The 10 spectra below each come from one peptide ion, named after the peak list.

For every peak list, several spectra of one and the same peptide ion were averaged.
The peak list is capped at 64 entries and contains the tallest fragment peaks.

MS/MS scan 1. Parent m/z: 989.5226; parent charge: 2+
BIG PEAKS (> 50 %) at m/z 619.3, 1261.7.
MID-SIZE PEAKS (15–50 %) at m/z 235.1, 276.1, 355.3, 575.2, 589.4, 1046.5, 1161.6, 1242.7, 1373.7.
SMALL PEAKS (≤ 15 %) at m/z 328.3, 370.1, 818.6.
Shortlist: {"ITDFQIVDSVVSVGELEK": 0.90}
Modified residues: none | Intensity explained: 39%
Peak identities: 276.1: y2, 575.2: y5, 1046.5: y10, 1161.6: y11, 1242.7: y12-H2O, 1373.7: y13

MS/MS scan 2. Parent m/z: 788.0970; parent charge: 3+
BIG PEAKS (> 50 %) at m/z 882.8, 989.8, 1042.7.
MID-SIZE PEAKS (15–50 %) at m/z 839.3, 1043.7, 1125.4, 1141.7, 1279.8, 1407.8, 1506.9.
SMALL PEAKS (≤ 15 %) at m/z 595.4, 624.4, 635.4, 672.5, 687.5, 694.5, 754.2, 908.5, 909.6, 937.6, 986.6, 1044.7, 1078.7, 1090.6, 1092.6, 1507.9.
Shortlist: {"IDGVDVSGIVEHVGLWSPTLIR": 0.90}
Modified residues: none | Intensity explained: 85%
Peak identities: 687.5: y19-H2O³⁺ or y19-NH3³⁺, 754.2: y13²⁺, 839.3: y15²⁺ or b16²⁺, 882.8: y16²⁺ or b17²⁺, 937.6: b10-H2O, 989.8: y18²⁺, 1042.7: y9, 1043.7: y9 13C, 1125.4: y21²⁺, 1141.7: y10, 1407.8: y12, 1506.9: y13, 1507.9: y13 13C

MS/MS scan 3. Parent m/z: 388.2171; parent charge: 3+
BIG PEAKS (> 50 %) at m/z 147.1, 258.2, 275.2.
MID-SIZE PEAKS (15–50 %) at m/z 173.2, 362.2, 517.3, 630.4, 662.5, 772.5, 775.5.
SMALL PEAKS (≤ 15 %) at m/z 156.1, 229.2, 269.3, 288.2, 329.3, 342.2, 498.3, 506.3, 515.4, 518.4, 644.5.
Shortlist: {"IHHLEWSLK": 0.99}
Modified residues: none | Intensity explained: 39%
Peak identities: 147.1: y1, 329.3: y3-H2O, 515.4: y4-H2O, 630.4: b5, 644.5: y5-H2O, 662.5: y5, 775.5: y6

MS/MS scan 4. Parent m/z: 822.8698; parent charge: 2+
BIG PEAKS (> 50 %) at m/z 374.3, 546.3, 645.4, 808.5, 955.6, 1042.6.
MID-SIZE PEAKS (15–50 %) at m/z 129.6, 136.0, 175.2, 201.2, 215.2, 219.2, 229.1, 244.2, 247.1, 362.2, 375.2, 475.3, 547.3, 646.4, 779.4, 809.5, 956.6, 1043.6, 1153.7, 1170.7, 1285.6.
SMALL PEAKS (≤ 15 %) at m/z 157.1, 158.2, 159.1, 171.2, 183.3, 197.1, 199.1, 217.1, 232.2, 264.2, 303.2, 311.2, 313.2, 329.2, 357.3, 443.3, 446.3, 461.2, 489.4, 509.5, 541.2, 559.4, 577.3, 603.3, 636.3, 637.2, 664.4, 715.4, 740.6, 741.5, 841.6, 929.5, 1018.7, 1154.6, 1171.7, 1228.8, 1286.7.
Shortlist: {"IDMDQSFYVGDAAGR": 0.99}
Modified residues: none | Intensity explained: 66%
Peak identities: 157.1: y1-H2O, 175.2: y1, 201.2: a2, 215.2: y2-NH3, 229.1: b2, 232.2: y2, 303.2: y3, 357.3: y4-NH3, 374.3: y4, 375.2: y4 13C, 475.3: b4, 489.4: y5, 546.3: y6, 547.3: y6 13C, 603.3: b5, 645.4: y7, 646.4: y7 13C, 808.5: y8, 809.5: y8 13C, 955.6: y9, 956.6: y9 13C, 1042.6: y10, 1043.6: y10 13C, 1170.7: y11, 1171.7: y11 13C, 1285.6: y12, 1286.7: y12 13C

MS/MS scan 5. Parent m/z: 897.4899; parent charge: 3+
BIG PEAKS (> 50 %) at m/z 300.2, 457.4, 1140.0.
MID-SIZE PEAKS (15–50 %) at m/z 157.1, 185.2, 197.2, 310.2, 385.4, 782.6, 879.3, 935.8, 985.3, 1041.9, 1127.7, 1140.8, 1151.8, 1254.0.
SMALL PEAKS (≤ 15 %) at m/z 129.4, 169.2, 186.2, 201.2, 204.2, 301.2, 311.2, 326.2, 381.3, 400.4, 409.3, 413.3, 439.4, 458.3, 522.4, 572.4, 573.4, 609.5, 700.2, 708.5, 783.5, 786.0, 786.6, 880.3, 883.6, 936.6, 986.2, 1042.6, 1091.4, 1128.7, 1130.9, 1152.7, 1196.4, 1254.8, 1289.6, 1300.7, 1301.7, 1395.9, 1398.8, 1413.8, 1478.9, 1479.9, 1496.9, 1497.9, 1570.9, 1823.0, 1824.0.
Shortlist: {"LADLPVLVLWGDRDPFTPIDGPVGK": 0.99}
Modified residues: none | Intensity explained: 68%
Peak identities: 157.1: a2, 185.2: b2, 204.2: y2, 300.2: b3, 385.4: a4, 400.4: y4, 413.3: b4, 439.4: y5-H2O, 457.4: y5, 458.3: y5 13C, 572.4: y6, 573.4: y6 13C, 609.5: b6, 700.2: y13²⁺, 782.6: y8, 783.5: y8 13C, 786.0: y15²⁺, 879.3: y16²⁺, 883.6: y9, 935.8: y17²⁺, 985.3: y18²⁺, 1041.9: y19²⁺, 1091.4: y20²⁺, 1127.7: y11, 1128.7: y11 13C, 1130.9: y21-H2O²⁺, 1140.0: y21²⁺, 1196.4: y22²⁺, 1254.0: y23²⁺, 1289.6: y24²⁺, 1398.8: y13, 1570.9: y15

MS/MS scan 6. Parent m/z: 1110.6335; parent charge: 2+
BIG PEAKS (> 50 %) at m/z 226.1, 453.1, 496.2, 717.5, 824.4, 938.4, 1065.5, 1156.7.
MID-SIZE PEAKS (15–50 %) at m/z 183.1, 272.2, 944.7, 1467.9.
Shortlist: {"HSLDAQTALKPLIDLALSVSK": 0.90}
Modified residues: none | Intensity explained: 65%
Peak identities: 453.1: b4, 496.2: a5, 717.5: y7, 824.4: b8, 944.7: b18²⁺, 1065.5: b10, 1467.9: y14

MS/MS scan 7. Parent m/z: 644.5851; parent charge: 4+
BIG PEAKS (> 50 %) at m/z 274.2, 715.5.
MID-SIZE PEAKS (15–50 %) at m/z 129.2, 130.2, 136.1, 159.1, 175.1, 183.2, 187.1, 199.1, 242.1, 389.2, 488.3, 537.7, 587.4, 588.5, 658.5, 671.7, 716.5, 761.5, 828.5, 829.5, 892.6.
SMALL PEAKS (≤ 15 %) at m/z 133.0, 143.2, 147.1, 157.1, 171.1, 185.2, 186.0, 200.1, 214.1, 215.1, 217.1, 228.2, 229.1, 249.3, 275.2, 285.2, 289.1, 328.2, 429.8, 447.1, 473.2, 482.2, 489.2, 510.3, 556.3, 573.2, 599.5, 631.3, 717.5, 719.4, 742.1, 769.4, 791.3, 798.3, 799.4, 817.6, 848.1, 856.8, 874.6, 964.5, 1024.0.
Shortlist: {"ITDEFTGAGAIGQVC[Carbamidomethyl]QVIGAVVDVR": 0.90}
Modified residues: carbamidomethylation on C15 | Intensity explained: 38%
Peak identities: 157.1: y1-H2O, 175.1: y1, 215.1: b2, 274.2: y2, 389.2: y3, 488.3: y4, 587.4: y5, 631.3: b13²⁺, 658.5: y6, 715.5: y7, 716.5: y7 13C, 828.5: y8, 874.6: b17²⁺, 892.6: b9

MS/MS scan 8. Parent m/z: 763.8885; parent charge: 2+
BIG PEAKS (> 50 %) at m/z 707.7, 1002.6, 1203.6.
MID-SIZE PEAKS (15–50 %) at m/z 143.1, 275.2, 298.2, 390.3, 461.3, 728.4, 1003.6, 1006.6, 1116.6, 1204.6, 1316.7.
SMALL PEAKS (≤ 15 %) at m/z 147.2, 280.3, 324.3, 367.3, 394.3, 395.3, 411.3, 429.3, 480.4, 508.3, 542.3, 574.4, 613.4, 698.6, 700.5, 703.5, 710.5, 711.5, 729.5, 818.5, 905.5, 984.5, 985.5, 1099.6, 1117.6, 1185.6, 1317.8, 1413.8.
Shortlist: {"IPISNPSDELAN[Deamidated]GAK": 0.99}
Modified residues: deamidation on N12 | Intensity explained: 80%
Peak identities: 147.2: y1, 275.2: y3, 324.3: b3, 390.3: y4, 394.3: b4-NH3, 411.3: b4, 461.3: y5, 508.3: b5-NH3, 574.4: y6, 698.6: y14-H2O²⁺, 703.5: y7, 707.7: y14²⁺, 818.5: y8, 905.5: y9, 984.5: y10-H2O, 1002.6: y10, 1003.6: y10 13C, 1099.6: y11-NH3, 1116.6: y11, 1117.6: y11 13C, 1185.6: y12-H2O, 1203.6: y12, 1204.6: y12 13C, 1316.7: y13, 1317.8: y13 13C, 1413.8: y14

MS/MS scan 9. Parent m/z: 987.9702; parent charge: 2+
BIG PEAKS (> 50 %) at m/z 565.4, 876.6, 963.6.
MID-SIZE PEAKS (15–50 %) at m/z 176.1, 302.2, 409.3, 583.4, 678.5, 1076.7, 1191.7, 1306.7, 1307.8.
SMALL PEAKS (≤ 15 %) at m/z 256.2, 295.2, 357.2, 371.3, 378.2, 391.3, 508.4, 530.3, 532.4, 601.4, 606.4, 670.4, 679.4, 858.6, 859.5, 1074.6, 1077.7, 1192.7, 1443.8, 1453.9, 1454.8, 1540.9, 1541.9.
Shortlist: {"FTADSFDDLSPTIGVDFK": 0.99}
Modified residues: none | Intensity explained: 78%
Peak identities: 302.2: b3-H2O, 391.3: y3-H2O, 409.3: y3, 508.4: y4, 565.4: y5, 678.5: y6, 679.4: y6 13C, 858.6: y8-H2O, 876.6: y8, 963.6: y9, 1076.7: y10, 1077.7: y10 13C, 1191.7: y11, 1192.7: y11 13C, 1306.7: y12, 1307.8: y12 13C, 1453.9: y13, 1454.8: y13 13C, 1540.9: y14, 1541.9: y14 13C

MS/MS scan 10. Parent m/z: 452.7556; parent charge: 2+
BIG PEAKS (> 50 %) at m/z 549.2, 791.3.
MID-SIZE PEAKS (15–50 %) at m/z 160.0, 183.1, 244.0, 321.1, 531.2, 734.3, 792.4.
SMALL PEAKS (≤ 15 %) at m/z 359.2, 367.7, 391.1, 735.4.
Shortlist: {"IGWPLYR": 0.90}
Modified residues: none | Intensity explained: 78%
Peak identities: 321.1: y2-NH3, 367.7: y5²⁺, 531.2: y4-NH3, 549.2: b5-H2O, 734.3: y5, 735.4: y5 13C, 791.3: y6, 792.4: y6 13C

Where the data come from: Source organism: Zea mays. Note that fragmentation was by HCD. MS2 resolution: low (0.5 m/z tolerance).